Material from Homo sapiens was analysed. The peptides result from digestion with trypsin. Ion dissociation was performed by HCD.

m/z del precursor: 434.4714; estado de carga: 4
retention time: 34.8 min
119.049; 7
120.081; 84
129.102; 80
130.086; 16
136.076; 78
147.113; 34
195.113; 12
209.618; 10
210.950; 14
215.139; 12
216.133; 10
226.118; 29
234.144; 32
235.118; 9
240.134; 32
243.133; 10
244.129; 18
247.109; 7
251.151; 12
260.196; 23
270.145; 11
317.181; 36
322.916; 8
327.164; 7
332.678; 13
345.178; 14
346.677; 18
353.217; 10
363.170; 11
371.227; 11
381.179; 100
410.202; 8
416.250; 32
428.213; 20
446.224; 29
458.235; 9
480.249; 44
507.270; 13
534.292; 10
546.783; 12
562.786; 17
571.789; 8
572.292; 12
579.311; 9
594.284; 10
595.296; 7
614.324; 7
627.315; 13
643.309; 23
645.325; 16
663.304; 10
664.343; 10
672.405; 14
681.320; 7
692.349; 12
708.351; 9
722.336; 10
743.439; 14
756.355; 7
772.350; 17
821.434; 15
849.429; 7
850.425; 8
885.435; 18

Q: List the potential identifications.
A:
  DKTTFEKLEYVM[+15.9949]SK (prob. 0.99)

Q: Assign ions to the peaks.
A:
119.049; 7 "?"
120.081; 84 "imm. F"
129.102; 80 "y1-H2O"
130.086; 16 "y1-NH3"
136.076; 78 "imm. Y"
147.113; 34 "y1"
195.113; 12 "?"
209.618; 10 "?"
210.950; 14 "?"
215.139; 12 "internal LE-CO"
216.133; 10 "a2"
226.118; 29 "b2-H2O"
234.144; 32 "y2"
235.118; 9 "?"
240.134; 32 "?"
243.133; 10 "internal LE"
244.129; 18 "b2"
247.109; 7 "internal VM[+15.9949]"
251.151; 12 "?"
260.196; 23 "?"
270.145; 11 "?"
317.181; 36 "a3"
322.916; 8 "?"
327.164; 7 "b3-H2O"
332.678; 13 "?"
345.178; 14 "b3"
346.677; 18 "?"
353.217; 10 "internal EKL-H2O"
363.170; 11 "y3-H2O"
371.227; 11 "internal EKL"
381.179; 100 "y3"
410.202; 8 "?"
416.250; 32 "y4-CH4SO"
428.213; 20 "b4-H2O"
446.224; 29 "b4"
458.235; 9 "?"
480.249; 44 "y4"
507.270; 13 "y8²⁺"
534.292; 10 "internal KLEY"
546.783; 12 "b9²⁺"
562.786; 17 "y9-H2O²⁺"
571.789; 8 "y9²⁺"
572.292; 12 "?"
579.311; 9 "y5-CH4SO"
594.284; 10 "?"
595.296; 7 "?"
614.324; 7 "?"
627.315; 13 "?"
643.309; 23 "y5"
645.325; 16 "y10²⁺"
663.304; 10 "?"
664.343; 10 "?"
672.405; 14 "?"
681.320; 7 "?"
692.349; 12 "?"
708.351; 9 "y6-CH4SO"
722.336; 10 "b6"
743.439; 14 "?"
756.355; 7 "?"
772.350; 17 "y6"
821.434; 15 "y7-CH4SO"
849.429; 7 "?"
850.425; 8 "b7"
885.435; 18 "y7"

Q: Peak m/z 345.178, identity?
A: m/z 345.178 is identified as b3, representing the first 3 residues (DKT), charge 1+.

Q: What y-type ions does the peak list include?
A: y1, y2, y3, y4, y5, y6, y7, y8, y9 and y10.

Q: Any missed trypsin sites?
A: Missed sites: 2, after K2 and K7.

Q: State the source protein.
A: Ras-specific guanine nucleotide-releasing factor RalGPS2 (RALGPS2, Q86X27), residues 166 to 179.